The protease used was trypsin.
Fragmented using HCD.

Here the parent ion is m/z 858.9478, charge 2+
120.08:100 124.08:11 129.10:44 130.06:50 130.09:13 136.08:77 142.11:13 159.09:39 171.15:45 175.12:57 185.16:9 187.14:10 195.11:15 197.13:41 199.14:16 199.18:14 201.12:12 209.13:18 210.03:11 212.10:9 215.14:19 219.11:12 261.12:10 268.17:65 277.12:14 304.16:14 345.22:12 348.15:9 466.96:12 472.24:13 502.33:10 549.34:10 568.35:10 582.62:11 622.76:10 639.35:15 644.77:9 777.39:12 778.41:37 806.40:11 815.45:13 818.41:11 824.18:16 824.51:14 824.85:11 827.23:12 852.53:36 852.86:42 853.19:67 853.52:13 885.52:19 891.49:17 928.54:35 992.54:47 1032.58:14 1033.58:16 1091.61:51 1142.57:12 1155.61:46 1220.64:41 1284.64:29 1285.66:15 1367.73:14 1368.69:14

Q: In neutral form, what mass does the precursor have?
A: Using (m/z − 1.00728) × 2, the mass is 1715.881 Da.

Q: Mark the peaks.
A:
ion	m/z
y1	175.12
y4	502.33
y6	778.41
y7	891.49
y8	992.54
y9	1155.61
y10	1284.64
b2	215.14
y8-64	928.54
y9-64	1091.61
y10-64	1220.64
b2-18	197.13
b3-18	268.17
a2	187.14
internal AFE	348.15
immonium F	120.08
immonium Y	136.08

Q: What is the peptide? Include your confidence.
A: LTAFEYTIM(ox)ETLIR - 99%

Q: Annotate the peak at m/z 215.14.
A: The ion observed at m/z 215.14 is b2. It represents the first 2 residues (LT), charge 1+.